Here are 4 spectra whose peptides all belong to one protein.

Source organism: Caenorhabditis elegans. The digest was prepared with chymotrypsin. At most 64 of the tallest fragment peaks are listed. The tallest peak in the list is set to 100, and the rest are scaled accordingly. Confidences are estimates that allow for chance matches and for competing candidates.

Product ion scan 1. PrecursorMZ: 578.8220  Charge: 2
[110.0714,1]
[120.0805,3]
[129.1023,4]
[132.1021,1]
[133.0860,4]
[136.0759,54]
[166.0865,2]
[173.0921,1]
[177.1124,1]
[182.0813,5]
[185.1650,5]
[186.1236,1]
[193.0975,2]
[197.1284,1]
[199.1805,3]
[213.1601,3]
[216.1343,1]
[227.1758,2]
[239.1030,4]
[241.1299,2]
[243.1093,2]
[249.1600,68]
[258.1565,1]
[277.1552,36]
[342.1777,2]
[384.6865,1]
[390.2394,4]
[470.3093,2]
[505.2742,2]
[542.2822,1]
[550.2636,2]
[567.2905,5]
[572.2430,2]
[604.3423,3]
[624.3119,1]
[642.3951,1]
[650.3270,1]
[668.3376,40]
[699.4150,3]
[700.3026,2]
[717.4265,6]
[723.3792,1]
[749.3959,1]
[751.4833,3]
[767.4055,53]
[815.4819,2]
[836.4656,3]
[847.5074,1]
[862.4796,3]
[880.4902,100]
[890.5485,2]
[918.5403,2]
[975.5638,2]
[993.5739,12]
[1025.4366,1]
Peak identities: 182.08 is y1+ +Y, 239.10 is y2+ +G, 567.29 is y5+ +RTA, 668.34 is y6+ +T, 767.41 is y7+ +V, 880.49 is y8+ +L, 993.57 is y9+ +L, 277.16 is b2+ +YL, 390.24 is b3+ +L, 847.51 is b7+, 918.54 is b8+ +A, 975.56 is b9+ +G, 550.26 is y5-NH3+, 650.33 is y6-H2O+, 749.40 is y7-H2O+, 862.48 is y8-H2O+, 249.16 is a2+, 890.55 is a8+, 173.09 is internal-TA, 185.17 is internal-LV-CO, 199.18 is internal-LL-CO, 213.16 is internal-LV, 227.18 is internal-LL, 258.16 is internal-TR, 470.31 is internal-LVTR, 136.08 is imm. Y
Call: YLLVTRTAGY (high, 98%)

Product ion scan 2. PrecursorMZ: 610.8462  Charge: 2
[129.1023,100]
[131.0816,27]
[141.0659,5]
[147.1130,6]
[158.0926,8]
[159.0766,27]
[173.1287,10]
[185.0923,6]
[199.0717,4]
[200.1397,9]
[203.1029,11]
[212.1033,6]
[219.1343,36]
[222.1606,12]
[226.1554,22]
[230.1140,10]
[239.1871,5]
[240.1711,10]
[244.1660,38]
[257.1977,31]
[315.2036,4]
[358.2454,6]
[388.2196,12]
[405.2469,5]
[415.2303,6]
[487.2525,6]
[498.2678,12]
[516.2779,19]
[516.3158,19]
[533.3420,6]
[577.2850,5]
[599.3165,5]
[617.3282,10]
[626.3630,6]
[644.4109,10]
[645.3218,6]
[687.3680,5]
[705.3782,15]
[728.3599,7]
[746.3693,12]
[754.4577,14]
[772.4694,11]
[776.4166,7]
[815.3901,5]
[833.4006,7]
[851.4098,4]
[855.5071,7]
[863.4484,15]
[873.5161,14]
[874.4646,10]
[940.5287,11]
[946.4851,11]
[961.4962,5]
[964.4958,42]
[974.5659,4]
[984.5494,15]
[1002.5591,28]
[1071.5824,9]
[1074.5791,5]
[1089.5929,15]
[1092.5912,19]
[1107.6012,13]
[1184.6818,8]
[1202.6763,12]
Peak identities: 219.13 is y2+ +SL, 577.29 is y5+ +QTE, 705.38 is y6+ +K, 776.42 is y7+ +A, 863.45 is y8+ +S, 964.50 is y9+ +T, 1092.59 is y10+ +K, 257.20 is b2+ +KK, 358.25 is b3+ +T, 516.32 is b5+ +SA, 644.41 is b6+ +K, 772.47 is b7+ +Q, 873.52 is b8+ +T, 1002.56 is b9+ +E, 1089.59 is b10+ +S, 687.37 is y6-H2O+, 946.49 is y9-H2O+, 1074.58 is y10-H2O+, 239.19 is b2-H2O+, 240.17 is b2-NH3+, 754.46 is b7-H2O+, 855.51 is b8-H2O+, 984.55 is b9-H2O+, 1071.58 is b10-H2O+, 974.57 is a9+, 131.08 is internal-SA-CO, 141.07 is internal-SA-H2O, 159.08 is internal-SA, 200.14 is internal-AK, 212.10 is internal-QT-H2O, 230.11 is internal-QT, 388.22 is internal-KTSA, 415.23 is internal-SAKQ, 487.25 is internal-KQTE
Call: KKTSAKQTESL (high, 99%)

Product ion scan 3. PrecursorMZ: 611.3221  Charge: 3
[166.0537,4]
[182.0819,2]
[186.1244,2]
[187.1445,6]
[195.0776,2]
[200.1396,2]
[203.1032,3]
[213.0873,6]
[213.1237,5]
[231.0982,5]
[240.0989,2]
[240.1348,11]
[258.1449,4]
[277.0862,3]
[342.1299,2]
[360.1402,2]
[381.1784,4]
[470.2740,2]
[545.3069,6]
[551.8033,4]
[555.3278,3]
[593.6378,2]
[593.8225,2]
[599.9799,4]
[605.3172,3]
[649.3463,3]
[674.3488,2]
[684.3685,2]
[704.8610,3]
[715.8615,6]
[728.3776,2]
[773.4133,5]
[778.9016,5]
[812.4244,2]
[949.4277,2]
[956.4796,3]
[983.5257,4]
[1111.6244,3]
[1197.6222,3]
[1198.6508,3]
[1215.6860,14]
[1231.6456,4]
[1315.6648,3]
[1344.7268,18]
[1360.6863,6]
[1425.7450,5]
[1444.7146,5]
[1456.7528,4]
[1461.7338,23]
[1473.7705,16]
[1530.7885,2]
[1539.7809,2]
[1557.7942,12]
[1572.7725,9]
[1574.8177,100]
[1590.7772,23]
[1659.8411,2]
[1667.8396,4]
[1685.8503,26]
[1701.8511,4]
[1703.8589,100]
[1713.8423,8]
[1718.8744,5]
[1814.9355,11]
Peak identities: 545.31 is y4+, 674.35 is y5+ +E, 773.41 is y6+ +V, 1215.69 is y10+, 1344.73 is y11+ +E, 1473.77 is y12+ +E, 1574.82 is y13+ +T, 1703.86 is y14+ +E, 258.14 is b2+ +KE, 983.53 is y8-NH3+, 1111.62 is y9-NH3+, 1198.65 is y10-NH3+, 1456.75 is y12-NH3+, 728.38 is y12-H2O++, 1557.79 is y13-NH3+, 778.90 is y13-H2O++, 1685.85 is y14-H2O+, 240.13 is b2-H2O+, 1425.75 is b12-H2O+, 605.32 is precursor-H2O+++, 200.14 is internal-KA, 203.10 is internal-ET-CO, 213.09 is internal-ET-H2O, 231.10 is internal-ET, 342.13 is internal-ETE-H2O, 360.14 is internal-ETE
Call: KETEESKARVEREQL (high, 99%)

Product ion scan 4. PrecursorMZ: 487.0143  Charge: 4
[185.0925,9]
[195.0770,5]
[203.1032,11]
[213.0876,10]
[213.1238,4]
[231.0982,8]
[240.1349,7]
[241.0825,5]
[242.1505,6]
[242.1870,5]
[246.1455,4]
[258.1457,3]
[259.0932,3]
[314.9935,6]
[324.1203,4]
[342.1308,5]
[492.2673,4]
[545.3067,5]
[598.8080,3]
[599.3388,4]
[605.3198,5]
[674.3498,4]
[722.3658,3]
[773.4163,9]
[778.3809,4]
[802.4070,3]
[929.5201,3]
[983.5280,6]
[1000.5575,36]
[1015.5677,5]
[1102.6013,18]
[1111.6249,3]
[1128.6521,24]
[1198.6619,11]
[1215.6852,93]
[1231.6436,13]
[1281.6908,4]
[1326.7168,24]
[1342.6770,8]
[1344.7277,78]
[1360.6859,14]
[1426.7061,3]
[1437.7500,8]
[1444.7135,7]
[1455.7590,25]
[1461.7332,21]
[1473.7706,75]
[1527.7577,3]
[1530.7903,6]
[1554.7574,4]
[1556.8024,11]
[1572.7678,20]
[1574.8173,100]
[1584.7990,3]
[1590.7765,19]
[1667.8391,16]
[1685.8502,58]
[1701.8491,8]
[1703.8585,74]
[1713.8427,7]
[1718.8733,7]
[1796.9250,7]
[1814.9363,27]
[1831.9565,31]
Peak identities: 545.31 is y4+, 674.35 is y5+ +E, 773.42 is y6+ +V, 929.52 is y7+ +R, 1000.56 is y8+ +A, 1128.65 is y9+ +K, 1215.69 is y10+ +S, 1344.73 is y11+ +E, 1473.77 is y12+ +E, 1574.82 is y13+ +T, 1703.86 is y14+ +E, 1831.96 is y15+ +K, 242.19 is b2+ +LK, 605.32 is b15+++, 242.15 is y2-H2O+, 983.53 is y8-NH3+, 492.27 is y8-NH3++, 1111.62 is y9-NH3+, 1198.66 is y10-NH3+, 599.34 is y10-H2O++, 1326.72 is y11-H2O+, 1455.76 is y12-H2O+, 1556.80 is y13-H2O+, 1814.94 is y15-NH3+, 1796.93 is b15-NH3+, 203.10 is internal-ET-CO, 213.09 is internal-ET-H2O, 231.10 is internal-ET, 240.13 is internal-KE-H2O, 241.08 is internal-EE-H2O, 258.15 is internal-KE, 259.09 is internal-EE
Call: LKETEESKARVEREQL (high, 99%)

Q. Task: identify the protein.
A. ATP synthase F(0) complex subunit B2, mitochondrial (asb-2, Q19126).

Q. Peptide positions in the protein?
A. YLLVTRTAGY (162-171), KKTSAKQTESL (203-213), LKETEESKARVEREQL (254-269), KETEESKARVEREQL (255-269).

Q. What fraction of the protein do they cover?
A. 12%, that is 37 of 305 residues.